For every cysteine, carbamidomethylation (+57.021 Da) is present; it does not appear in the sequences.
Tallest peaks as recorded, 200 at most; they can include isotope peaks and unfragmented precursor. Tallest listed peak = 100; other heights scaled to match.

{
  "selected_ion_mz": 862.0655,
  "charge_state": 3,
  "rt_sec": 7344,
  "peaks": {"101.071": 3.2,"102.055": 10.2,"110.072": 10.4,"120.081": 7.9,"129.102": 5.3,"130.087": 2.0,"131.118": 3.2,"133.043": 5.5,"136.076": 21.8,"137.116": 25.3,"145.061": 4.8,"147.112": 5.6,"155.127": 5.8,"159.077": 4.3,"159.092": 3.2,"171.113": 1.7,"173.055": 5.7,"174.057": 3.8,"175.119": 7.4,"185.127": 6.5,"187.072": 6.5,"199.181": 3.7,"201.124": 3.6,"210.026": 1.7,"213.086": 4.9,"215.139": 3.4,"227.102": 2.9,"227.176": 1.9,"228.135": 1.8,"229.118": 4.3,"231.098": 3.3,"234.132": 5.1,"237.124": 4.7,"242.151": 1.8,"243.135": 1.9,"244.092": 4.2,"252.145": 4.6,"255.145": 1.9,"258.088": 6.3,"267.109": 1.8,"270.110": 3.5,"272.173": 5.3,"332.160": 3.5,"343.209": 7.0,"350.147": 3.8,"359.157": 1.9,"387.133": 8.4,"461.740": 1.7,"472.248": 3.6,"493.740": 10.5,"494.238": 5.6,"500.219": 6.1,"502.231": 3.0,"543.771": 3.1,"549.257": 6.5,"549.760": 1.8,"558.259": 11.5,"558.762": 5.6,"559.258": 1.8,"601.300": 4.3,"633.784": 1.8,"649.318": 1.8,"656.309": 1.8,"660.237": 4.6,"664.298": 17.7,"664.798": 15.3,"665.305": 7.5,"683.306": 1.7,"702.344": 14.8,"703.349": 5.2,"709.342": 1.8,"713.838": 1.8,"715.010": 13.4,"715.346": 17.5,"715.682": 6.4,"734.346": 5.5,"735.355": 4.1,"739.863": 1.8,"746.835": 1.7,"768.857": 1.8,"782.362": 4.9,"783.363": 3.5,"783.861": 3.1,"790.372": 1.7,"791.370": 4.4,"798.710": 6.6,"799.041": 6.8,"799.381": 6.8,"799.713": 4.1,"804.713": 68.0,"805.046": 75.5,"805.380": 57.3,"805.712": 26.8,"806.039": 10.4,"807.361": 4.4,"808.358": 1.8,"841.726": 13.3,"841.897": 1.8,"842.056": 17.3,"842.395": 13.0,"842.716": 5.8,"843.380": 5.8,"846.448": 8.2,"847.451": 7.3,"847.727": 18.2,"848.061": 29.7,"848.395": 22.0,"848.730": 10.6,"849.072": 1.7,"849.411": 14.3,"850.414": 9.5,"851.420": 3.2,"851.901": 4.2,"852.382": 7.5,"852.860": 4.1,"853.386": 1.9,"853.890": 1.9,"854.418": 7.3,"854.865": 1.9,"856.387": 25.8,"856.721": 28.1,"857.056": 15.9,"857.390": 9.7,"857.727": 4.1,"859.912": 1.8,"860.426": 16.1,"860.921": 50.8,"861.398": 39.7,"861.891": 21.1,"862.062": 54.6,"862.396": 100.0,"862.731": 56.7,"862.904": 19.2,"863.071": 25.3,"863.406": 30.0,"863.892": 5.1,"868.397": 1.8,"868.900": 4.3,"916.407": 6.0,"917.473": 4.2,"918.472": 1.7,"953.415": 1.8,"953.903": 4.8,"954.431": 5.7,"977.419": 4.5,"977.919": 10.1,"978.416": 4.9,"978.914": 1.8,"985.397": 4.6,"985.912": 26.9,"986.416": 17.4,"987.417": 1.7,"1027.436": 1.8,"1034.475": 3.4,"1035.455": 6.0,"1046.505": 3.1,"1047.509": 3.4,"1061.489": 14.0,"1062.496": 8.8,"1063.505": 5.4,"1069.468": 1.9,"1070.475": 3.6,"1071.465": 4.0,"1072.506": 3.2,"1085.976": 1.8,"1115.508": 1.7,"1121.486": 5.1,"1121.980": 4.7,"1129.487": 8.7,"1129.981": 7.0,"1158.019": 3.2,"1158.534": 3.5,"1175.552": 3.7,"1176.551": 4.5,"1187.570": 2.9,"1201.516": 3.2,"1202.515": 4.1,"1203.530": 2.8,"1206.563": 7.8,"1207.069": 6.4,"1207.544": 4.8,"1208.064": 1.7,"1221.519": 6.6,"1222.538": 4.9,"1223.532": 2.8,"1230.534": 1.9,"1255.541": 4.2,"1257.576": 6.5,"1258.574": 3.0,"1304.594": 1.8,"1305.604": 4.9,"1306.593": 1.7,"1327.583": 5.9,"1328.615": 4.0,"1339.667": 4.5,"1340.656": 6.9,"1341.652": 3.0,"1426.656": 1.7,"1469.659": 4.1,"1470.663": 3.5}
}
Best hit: [+43.0058]-EPGDQRPLGTYPDEHFTEEAPR [confident]
Precursor error: +4.7 ppm
Intensity explained: 47%
Backbone bonds with an ion: 13 of 21
Observed mass: 2583.175 Da
Residues whose order the peaks leave open: G3-Y11
What each peak is: 101.071 Q immonium, 102.055 E immonium, 110.072 H immonium, 120.081 F immonium, 136.076 Y immonium, 145.061 a1, 173.055 b1, 175.119 y1, 255.145 y2-NH3, 270.110 b2, 272.173 y2, 343.209 y3, 472.248 y4, 493.740 y8++, 494.238 y8++ 13C, 549.257 y9-H2O++, 549.760 y9-H2O++ 13C, 558.259 y9++, 558.762 y9++ 13C, 601.300 y5, 664.298 y11++, 664.798 y11++ 13C, 665.305 y11++ 13C2, 702.344 y6, 703.349 y6 13C, 804.713 y21+++, 805.046 y21+++ 13C, 805.380 y21+++ 13C2, 805.712 y21+++ 13C3, 849.411 y7, 850.414 y7 13C, 851.420 y7 13C2, 856.387 p-NH3+++, 856.721 p-NH3+++ 13C, 857.056 p-NH3+++ 13C2, 857.390 p-NH3+++ 13C3, 862.062 p+++, 862.396 p+++ 13C, 862.731 p+++ 13C2, 863.071 p+++ 13C3, 868.397 b15++, 1115.508 y9, 1121.486 b19++, 1121.980 b19++ 13C, 1158.019 y20++, 1206.563 y21++, 1207.069 y21++ 13C, 1230.534 y10, 1257.576 b11, 1258.574 b11 13C, 1327.583 y11, 1469.659 b13, 1470.663 b13 13C

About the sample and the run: The material is from Homo sapiens. Recorded for this sample: material: breast tumour tissue (FFPE) spiked with super-SILAC mix. Enzymatic digestion was performed using trypsin. The fragmentation method was HCD.